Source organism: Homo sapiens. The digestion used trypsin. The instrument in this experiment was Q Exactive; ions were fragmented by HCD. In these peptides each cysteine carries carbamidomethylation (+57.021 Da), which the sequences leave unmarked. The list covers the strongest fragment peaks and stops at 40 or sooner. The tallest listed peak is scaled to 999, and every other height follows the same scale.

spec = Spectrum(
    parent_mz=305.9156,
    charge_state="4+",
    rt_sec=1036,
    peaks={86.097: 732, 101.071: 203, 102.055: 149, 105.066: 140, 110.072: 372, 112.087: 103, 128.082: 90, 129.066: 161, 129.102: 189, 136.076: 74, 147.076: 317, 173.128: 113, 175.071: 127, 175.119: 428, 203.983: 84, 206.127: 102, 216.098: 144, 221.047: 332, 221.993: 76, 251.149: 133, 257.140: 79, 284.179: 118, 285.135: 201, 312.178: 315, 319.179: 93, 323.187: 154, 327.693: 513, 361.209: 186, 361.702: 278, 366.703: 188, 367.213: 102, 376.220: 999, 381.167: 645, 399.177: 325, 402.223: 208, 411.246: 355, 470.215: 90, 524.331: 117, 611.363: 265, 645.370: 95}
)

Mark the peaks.
376.220 → y6 2+
381.167 → b3-H2O
327.693 → y5 2+
175.119 → y1
110.072 → imm(H)
399.177 → b3
285.135 → b2
251.149 → y6 3+
284.179 → y4 2+
112.087 → imm(R-NH3)
367.213 → y6-H2O 2+
319.179 → y5-NH3 2+
470.215 → b4
257.140 → a2

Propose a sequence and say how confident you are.
HFNAPSHVRR
Est. probability: 0.99
Alternative assignments: none

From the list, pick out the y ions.
y1, y4, y5 and y6.

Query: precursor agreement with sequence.
Against the calculated m/z of 305.9153, the error is +0.8 ppm.